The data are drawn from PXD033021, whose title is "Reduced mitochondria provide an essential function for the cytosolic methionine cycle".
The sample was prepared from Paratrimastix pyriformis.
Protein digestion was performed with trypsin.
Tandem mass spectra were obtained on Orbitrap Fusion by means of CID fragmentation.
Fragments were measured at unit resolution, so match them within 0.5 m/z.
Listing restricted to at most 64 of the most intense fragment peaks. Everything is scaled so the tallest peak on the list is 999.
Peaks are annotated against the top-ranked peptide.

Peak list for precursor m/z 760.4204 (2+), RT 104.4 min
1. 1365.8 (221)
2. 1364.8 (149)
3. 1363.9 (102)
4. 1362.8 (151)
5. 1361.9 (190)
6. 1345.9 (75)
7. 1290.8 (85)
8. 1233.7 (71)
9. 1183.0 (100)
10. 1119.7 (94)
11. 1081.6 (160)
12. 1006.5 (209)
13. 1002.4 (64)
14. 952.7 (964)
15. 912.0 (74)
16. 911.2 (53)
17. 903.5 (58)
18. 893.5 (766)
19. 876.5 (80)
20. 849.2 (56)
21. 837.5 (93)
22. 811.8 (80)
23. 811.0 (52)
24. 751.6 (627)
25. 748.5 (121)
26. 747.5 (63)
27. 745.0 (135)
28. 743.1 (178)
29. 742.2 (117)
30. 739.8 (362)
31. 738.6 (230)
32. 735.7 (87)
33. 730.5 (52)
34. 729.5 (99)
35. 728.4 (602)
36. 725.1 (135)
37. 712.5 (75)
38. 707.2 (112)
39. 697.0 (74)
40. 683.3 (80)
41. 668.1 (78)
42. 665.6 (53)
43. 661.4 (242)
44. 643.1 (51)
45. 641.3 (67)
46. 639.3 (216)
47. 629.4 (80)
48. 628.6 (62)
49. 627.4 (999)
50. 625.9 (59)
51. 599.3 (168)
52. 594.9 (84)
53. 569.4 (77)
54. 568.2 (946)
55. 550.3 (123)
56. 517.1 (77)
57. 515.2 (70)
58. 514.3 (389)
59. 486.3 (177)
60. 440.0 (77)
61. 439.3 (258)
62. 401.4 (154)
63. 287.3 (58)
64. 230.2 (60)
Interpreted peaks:
287.3  b1+
401.4  b2+
439.3  y3+
486.3  a3+
514.3  b3+
515.2  b3+ M+1
550.3  y4-H2O+
568.2  y4+
569.4  y4+ M+1
599.3  a4+
627.4  b4+
628.6  b4+ M+1
683.3  y5+
751.6  precursor-H2O++
837.5  b6+
876.5  y7-NH3+
893.5  y7+
952.7  b7+
1006.5  y8+
1081.6  b8+
1119.7  y9+
1233.7  y10+
1345.9  b10+
Putative peptide: (+229.16)-GNLLPLDETYR
Estimated probability: 99%
Modified residues: a TMT 6/10/11-plex tag on the N-terminus
Elemental formula: C65[13C]4H111N16[15N]O21
Mass error: +1.2 ppm
Bonds covered: 8 of 10
Protein's organism: Paratrimastix pyriformis
Observed mass: 1518.826 Da